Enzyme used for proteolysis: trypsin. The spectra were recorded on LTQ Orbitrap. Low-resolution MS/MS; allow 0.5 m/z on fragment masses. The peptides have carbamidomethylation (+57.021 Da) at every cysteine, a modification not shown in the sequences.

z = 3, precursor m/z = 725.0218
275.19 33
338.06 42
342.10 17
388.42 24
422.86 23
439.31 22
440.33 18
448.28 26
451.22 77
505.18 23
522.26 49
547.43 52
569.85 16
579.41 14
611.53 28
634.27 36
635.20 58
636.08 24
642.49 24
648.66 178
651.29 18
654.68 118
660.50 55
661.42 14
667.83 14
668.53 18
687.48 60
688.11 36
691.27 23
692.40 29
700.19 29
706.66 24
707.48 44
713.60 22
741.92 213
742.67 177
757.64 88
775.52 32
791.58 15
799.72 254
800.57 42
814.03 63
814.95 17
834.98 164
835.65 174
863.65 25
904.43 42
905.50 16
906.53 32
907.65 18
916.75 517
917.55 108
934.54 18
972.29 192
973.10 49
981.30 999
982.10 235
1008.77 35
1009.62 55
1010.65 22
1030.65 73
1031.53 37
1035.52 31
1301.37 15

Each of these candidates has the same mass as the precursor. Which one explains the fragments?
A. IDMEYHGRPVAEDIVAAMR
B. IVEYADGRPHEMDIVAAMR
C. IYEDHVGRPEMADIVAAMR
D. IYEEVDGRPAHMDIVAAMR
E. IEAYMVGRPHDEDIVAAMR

B, IVEYADGRPHEMDIVAAMR.

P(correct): 0.99
Explained peaks: 981.30 = y(17)++, 916.75 = y(16)++, 799.72 = y(14)++, 741.92 = y(13)++, 972.29 = y(17)-H2O++ or y(17)-NH3++, 648.66 = y(17)-H2O+++ or y(17)-NH3+++, 834.98 = y(15)++, 654.68 = y(17)+++, 757.64 = b(13)++, 1030.65 = y(18)++, 814.03 = b(14)++, 660.50 = y(6), 547.43 = y(5), 904.43 = b(8), 634.27 = b(11)++, 906.53 = y(8), 775.52 = y(7), 1035.52 = y(9), 448.28 = y(4), 863.65 = b(15)++, 388.42 = y(7)++, 691.27 = b(6), 505.18 = b(4), 713.60 = y(12)++, 907.65 = y(8) iso1, 905.50 = b(8) iso1, 661.42 = y(6) iso1